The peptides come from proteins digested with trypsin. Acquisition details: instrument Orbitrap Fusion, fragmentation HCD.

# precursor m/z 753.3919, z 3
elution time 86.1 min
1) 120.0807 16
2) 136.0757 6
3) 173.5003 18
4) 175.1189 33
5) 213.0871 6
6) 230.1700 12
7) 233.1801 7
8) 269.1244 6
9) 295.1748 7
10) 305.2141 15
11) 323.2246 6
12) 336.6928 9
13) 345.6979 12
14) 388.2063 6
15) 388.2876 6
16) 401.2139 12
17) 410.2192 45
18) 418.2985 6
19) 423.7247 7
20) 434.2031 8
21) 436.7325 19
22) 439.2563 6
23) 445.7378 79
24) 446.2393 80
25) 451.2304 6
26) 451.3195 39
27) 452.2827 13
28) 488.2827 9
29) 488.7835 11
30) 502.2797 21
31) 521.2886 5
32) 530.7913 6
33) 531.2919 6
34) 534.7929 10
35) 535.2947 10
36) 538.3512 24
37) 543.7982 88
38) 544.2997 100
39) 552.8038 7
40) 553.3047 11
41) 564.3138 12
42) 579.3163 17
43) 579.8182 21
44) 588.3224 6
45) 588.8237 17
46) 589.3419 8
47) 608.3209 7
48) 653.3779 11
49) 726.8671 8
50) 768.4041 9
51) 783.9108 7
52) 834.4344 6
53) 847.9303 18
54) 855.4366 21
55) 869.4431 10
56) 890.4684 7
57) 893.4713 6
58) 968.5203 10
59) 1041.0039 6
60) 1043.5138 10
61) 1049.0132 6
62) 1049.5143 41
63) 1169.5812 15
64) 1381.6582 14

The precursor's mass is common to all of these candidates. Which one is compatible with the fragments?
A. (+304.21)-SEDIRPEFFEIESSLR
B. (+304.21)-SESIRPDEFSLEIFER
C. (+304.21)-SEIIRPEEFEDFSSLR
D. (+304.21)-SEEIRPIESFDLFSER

B, that is, (+304.21)-SESIRPDEFSLEIFER.

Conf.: firm, 99%
Assignments:
120.0807  imm. F
175.1189  y1+
305.2141  cleaved tag
434.2031  y3-NH3+
439.2563  b5++
451.2304  y3+
521.2886  b2+
564.3138  y4+
608.3209  b3+
726.8671  b10++
847.9303  b12++
869.4431  y14++
893.4713  y7+
1169.5812  y9+
1381.6582  y11+